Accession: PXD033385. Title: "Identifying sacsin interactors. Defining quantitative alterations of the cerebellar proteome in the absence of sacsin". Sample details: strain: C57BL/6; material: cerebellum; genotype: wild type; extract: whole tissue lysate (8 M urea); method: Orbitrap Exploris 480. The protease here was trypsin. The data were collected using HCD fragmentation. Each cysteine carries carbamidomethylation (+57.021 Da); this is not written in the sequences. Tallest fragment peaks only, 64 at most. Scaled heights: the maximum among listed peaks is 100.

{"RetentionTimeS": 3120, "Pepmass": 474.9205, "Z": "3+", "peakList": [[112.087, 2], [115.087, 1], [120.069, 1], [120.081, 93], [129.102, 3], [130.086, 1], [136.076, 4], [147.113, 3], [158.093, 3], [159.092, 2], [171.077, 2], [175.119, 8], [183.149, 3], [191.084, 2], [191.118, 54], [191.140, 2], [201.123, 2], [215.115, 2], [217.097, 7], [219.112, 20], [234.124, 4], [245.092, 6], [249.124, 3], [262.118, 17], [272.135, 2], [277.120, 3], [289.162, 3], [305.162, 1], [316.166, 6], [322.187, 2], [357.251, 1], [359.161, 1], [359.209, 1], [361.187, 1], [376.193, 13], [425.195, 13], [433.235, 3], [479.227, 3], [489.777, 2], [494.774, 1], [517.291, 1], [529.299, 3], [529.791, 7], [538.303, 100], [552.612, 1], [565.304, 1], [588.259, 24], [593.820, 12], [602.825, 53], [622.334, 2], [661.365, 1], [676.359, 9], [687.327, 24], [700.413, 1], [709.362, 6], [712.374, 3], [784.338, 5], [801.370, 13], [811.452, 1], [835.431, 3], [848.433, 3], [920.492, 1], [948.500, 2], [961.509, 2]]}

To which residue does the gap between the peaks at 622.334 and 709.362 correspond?
A residue mass of 87.032, that of serine (S), matches the observed gap of 87.028.

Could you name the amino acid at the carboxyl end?
Arginine [R].

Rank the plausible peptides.
AFEPLRSFVSGGR
Reliability: 99%

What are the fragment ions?
112.087 (Imm-R-NH3), 120.081 (Imm-F), 158.093 (y1-NH3), 175.119 (y1), 191.118 (a2), 215.115 (y2-NH3), 219.112 (b2), 249.124 (int. FE-CO), 272.135 (y3-NH3), 277.120 (int. FE), 289.162 (y3), 376.193 (y4), 433.235 (y8++), 489.777 (y9++), 529.299 (y10-H2O++), 529.791 (y10-NH3++), 538.303 (y10++), 593.820 (y11-H2O++), 602.825 (y11++), 622.334 (y6), 676.359 (y12++), 700.413 (int. PLRSFV), 709.362 (y7), 848.433 (y8-NH3), 920.492 (a8), 948.500 (b8)

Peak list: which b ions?
b2 and b8.

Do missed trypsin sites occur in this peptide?
The count is 1, after R6.